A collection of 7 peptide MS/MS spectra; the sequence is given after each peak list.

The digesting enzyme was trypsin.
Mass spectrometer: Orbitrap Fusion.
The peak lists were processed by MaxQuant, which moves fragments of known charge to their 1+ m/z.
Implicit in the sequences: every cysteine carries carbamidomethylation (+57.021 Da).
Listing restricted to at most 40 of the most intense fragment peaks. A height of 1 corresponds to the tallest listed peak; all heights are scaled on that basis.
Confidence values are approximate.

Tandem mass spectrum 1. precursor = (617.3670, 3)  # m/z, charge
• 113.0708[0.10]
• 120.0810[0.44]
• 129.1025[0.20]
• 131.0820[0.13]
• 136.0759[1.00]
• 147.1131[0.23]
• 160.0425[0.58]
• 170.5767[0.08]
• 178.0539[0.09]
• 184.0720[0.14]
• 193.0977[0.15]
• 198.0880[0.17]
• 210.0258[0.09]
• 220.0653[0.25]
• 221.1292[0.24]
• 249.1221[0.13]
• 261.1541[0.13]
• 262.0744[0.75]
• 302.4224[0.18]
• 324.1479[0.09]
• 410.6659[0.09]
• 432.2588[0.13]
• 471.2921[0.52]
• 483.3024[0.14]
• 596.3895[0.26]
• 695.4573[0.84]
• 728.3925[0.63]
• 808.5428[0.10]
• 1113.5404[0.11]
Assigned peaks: 695.4573 = b6; 728.3925 = y7; 471.2921 = y4; 120.0810 = b2-NH3++; 596.3895 = b5; 147.1131 = y1; 129.1025 = y1-H2O; 483.3024 = b4; 131.0820 = y2++; 261.1541 = y2; 808.5428 = b7
Putative peptide: RVNLLVLGGSLGAEPLNK
Certainty: 0.90

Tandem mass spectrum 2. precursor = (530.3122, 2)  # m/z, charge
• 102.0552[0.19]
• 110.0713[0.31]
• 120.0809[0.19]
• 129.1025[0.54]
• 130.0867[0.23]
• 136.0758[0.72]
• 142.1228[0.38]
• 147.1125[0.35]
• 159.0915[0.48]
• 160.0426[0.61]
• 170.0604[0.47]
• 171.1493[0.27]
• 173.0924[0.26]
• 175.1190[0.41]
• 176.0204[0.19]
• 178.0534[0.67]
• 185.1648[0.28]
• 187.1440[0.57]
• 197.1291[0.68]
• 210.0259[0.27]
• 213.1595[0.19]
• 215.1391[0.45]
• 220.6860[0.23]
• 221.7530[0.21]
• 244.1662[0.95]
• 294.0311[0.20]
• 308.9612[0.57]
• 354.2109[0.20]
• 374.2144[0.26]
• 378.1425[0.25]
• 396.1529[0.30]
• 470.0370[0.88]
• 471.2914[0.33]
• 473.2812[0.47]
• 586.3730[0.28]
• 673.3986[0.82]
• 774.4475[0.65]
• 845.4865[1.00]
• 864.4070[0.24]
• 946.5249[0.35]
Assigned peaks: 845.4865 = y8; 673.3986 = y6; 197.1291 = b2-H2O; 774.4475 = y7; 187.1440 = a2; 473.2812 = y4; 215.1391 = b2; 175.1190 = y1; 946.5249 = y9; 586.3730 = y5; 374.2144 = y3
Putative peptide: LTATSLVAQR
Certainty: 0.99

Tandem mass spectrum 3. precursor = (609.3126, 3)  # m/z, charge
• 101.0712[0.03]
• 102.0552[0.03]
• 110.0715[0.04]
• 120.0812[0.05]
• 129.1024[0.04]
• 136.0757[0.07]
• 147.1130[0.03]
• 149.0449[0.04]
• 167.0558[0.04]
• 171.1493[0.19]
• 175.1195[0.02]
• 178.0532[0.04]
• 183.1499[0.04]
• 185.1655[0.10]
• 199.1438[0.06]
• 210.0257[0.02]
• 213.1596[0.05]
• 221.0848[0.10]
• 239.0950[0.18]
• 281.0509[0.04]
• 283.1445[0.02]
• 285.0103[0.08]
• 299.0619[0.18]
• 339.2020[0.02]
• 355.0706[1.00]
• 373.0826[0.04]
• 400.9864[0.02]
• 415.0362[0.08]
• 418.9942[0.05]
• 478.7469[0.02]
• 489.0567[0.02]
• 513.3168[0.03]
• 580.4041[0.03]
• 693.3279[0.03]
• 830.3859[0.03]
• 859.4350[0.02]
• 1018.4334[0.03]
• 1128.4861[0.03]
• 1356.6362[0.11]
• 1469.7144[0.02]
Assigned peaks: 185.1655 = a2; 120.0812 = imm. F; 213.1596 = b2; 110.0715 = imm. H; 830.3859 = y6; 102.0552 = imm. E; 693.3279 = y5; 101.0712 = imm. Q; 283.1445 = y4++; 175.1195 = y1
Putative peptide: VLEEQLNGLHQEFNR
Certainty: 0.90

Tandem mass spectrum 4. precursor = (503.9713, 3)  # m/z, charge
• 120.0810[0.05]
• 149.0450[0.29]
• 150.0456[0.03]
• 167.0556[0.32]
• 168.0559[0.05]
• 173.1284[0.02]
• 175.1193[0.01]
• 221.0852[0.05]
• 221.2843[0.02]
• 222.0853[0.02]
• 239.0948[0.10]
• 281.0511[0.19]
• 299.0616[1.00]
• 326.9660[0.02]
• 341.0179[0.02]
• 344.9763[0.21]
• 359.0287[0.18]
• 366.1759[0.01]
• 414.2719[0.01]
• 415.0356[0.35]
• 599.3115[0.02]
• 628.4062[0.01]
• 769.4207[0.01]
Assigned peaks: 599.3115 = b5; 628.4062 = y6; 769.4207 = b7; 414.2719 = y4
Putative peptide: RAEELVALLTPVAK
Certainty: 0.90

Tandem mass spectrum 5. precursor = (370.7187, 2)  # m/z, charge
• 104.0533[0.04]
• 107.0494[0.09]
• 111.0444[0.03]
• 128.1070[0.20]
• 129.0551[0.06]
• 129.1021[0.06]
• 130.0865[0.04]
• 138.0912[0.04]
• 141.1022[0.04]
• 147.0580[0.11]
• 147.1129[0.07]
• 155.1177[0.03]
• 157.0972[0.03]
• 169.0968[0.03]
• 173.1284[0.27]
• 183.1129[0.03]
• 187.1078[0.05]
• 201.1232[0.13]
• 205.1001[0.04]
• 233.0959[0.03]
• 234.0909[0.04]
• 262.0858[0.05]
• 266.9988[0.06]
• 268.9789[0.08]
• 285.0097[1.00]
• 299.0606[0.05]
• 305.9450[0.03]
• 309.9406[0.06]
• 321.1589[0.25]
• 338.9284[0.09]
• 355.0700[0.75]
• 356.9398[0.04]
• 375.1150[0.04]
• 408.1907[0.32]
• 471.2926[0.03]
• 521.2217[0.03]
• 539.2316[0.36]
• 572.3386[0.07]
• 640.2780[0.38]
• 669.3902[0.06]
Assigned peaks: 201.1232 = y2-NH3; 572.3386 = y6; 147.1129 = y1; 129.1021 = y1-H2O; 669.3902 = y7; 141.1022 = a2; 130.0865 = y1-NH3; 471.2926 = y5; 169.0968 = b2
Putative peptide: APTGPVAK
Certainty: 0.90

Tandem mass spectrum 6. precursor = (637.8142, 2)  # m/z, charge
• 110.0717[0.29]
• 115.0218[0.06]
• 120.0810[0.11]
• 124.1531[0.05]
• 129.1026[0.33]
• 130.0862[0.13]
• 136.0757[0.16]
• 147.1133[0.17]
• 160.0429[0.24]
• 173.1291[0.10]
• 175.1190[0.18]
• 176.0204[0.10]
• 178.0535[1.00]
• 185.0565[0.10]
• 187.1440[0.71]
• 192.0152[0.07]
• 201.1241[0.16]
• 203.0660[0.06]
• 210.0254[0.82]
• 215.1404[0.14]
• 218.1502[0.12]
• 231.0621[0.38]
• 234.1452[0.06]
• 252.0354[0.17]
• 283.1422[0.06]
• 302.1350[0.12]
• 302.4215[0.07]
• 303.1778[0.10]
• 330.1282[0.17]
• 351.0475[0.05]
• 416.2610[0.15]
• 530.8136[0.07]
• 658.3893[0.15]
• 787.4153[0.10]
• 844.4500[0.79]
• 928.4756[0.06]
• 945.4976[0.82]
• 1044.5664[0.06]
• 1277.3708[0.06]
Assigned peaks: 945.4976 = y8; 844.4500 = y7; 231.0621 = b2; 175.1190 = y1; 330.1282 = b3; 416.2610 = y3; 658.3893 = y5; 302.1350 = a3; 303.1778 = y2; 928.4756 = y8-NH3; 1044.5664 = y9; 203.0660 = a2
Putative peptide: DDVTGEELIQR
Certainty: 0.99

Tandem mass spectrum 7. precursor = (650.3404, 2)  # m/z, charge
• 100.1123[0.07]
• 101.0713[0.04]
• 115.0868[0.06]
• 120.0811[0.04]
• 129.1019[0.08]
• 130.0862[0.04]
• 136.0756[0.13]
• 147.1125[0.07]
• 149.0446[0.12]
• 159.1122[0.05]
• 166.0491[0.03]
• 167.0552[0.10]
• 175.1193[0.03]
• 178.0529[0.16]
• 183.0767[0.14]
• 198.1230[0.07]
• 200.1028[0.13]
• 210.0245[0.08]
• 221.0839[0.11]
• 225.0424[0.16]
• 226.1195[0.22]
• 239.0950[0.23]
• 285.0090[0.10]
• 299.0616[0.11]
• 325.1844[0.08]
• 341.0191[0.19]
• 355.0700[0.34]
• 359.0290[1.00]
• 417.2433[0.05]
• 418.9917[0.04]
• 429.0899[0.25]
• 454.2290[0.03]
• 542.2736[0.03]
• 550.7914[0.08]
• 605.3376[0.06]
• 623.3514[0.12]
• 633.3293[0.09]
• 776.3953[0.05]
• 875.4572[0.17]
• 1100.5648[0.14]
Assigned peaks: 875.4572 = y8; 1100.5648 = y10; 183.0767 = b2-NH3; 200.1028 = b2; 129.1019 = y1-H2O; 550.7914 = y10++; 147.1125 = y1; 417.2433 = y4; 776.3953 = y7; 130.0862 = y1-NH3; 101.0713 = imm. Q; 542.2736 = y10-NH3++
Putative peptide: AQPQVEVMGNVK
Certainty: 0.90